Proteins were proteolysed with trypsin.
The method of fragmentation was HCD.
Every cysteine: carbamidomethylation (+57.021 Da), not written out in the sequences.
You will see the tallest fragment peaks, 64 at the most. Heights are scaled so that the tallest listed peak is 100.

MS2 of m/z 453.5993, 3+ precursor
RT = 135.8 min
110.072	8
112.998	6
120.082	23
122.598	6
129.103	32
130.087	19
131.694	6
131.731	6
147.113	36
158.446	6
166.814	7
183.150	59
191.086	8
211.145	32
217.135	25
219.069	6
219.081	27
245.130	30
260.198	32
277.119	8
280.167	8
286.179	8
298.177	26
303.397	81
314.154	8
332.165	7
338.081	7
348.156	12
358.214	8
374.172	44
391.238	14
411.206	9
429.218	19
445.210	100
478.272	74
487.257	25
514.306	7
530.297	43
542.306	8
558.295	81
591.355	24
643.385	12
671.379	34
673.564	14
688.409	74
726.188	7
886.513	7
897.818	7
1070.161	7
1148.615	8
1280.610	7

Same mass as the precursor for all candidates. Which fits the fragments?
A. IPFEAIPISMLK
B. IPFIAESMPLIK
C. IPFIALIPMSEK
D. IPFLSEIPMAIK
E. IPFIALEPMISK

Choose A, IPFEAIPISMLK.

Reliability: very high
What each peak is: 147.113 is y(1) | 260.198 is y(2) | 391.238 is y(3) | 478.272 is y(4) | 591.355 is y(5) | 688.409 is y(6) | 211.145 is b(2) | 358.214 is b(3) | 487.257 is b(4) | 558.295 is b(5) | 671.379 is b(6) | 129.103 is y(1)-H2O | 130.087 is y(1)-NH3 | 183.150 is a(2) | 530.297 is a(5) | 643.385 is a(6) | 191.086 is int. SM-CO | 217.135 is int. PF-CO | 219.081 is int. SM | 245.130 is int. PF | 277.119 is int. FE | 280.167 is int. PIS-H2O | 298.177 is int. PIS | 314.154 is int. ISM-H2O | 332.165 is int. ISM | 348.156 is int. FEA | 374.172 is int. PFE | 429.218 is int. PISM | 445.210 is int. PFEA | 542.306 is int. PISML | 120.082 is immonium F